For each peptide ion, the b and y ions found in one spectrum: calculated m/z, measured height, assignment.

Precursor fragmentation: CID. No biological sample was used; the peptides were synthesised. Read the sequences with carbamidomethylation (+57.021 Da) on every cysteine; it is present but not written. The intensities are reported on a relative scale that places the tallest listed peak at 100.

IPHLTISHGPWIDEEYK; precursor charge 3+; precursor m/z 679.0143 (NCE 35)
211.14[3](b2) 310.18[45](y2) 338.21[1](b6++) 342.15[1](y5++)
348.20[11](b3) 381.73[1](b7++) 439.22[5](y3) 461.29[6](b4)
478.77[12](b9++) 491.73[2](y7++) 527.30[3](b10++) 540.26[40](y8++)
562.33[2](b5) 568.77[52](y9++) 637.30[6](y10++) 683.29[6](y5)
734.39[20](b13++) 737.35[11](y12++) 762.45[5](b7) 787.88[100](y13++)
796.37[15](y6) 798.91[21](b14++) 899.51[11](b8) 944.97[12](b16++)
956.53[12](b9) 961.48[26](y16++) 982.45[11](y7) 1053.58[1](b10)
1079.50[22](y8) 1136.53[34](y9) 1273.58[1](y10) 1352.75[1](b12)
1360.62[1](y11) 1467.77[1](b13) 1574.75[1](y13)

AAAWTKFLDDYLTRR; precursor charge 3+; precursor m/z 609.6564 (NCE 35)
175.12[2](y1) 214.12[2](b3) 273.18[1](y4++) 315.17[1](b6++)
331.22[1](y2) 354.71[48](y5++) 400.20[53](b4) 412.22[45](y6++)
432.27[3](y3) 445.25[1](b8++) 469.74[3](y7++) 501.25[5](b5)
526.28[5](y8++) 545.35[3](y4) 560.28[3](b10++) 599.81[17](y9++)
629.34[1](b6) 641.81[2](b11++) 663.86[38](y10++) 698.35[4](b12++)
708.42[6](y5) 714.39[100](y11++) 748.87[1](b13++) 776.41[2](b7)
807.43[62](y12++) 823.44[5](y6) 826.93[12](b14++) 842.94[76](y13++)
878.46[7](y14++) 889.49[1](b8) 938.47[1](y7) 1004.52[10](b9)
1051.55[1](y8) 1119.55[7](b10) 1198.62[1](y9) 1282.61[1](b11)

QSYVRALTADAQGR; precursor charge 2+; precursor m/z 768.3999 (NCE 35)
216.10[1](b2) 232.14[1](y2) 360.20[1](y3) 379.16[3](b3)
416.22[1](y8++) 431.24[96](y4) 451.74[1](y9++) 460.25[1](b8++)
478.23[1](b4) 546.26[6](y5) 553.29[1](b10++) 579.32[2](y11++)
617.30[8](y6) 634.33[5](b5) 652.83[1](b12++) 660.85[3](y12++)
681.34[1](b13++) 704.37[4](y13++) 705.37[5](b6) 718.35[11](y7)
818.45[3](b7) 831.43[8](y8) 902.47[19](y9) 919.50[2](b8)
990.54[4](b9) 1058.57[1](y10) 1105.56[100](b10) 1157.64[1](y11)
1176.60[3](b11) 1304.66[3](b12) 1320.70[1](y12) 1361.68[4](b13)
1407.73[1](y13)

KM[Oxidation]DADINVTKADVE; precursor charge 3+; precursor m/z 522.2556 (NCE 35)
148.06[3](y1) 196.09[1](b3++) 247.13[5](y2) 276.14[3](b2)
281.15[1](y5++) 331.67[2](y6++) 345.66[2](b6++) 362.16[2](y3)
381.21[4](y7++) 391.16[3](b3) 402.68[5](b7++) 433.19[5](y4)
438.23[10](y8++) 452.22[26](b8++) 494.77[15](y9++) 552.28[16](y10++)
561.29[6](y5) 566.79[2](b10++) 577.23[3](b5) 587.80[3](y11++)
602.31[8](b11++) 645.31[19](y12++) 659.82[20](b12++) 662.34[27](y6)
690.31[5](b6) 709.35[100](b13++) 718.83[13](y13++) 761.40[5](y7)
804.36[7](b7) 875.45[1](y8) 903.42[1](b8) 988.53[1](y9)
1004.47[1](b9) 1103.56[1](y10) 1174.59[1](y11) 1203.60[1](b11)

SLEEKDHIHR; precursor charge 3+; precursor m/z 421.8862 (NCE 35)
156.59[1](y2++) 175.12[8](y1) 201.12[19](b2) 213.13[3](y3++)
281.66[10](y4++) 294.16[1](b5++) 312.18[12](y2) 330.17[3](b3)
339.18[1](y5++) 403.23[6](y6++) 425.26[1](y3) 459.21[7](b4)
467.75[13](y7++) 476.74[5](b8++) 532.27[100](y8++) 545.27[7](b9++)
562.32[5](y4) 588.81[3](y9++) 677.35[2](y5) 702.33[3](b6)
805.44[1](y6) 839.39[2](b7) 952.47[1](b8)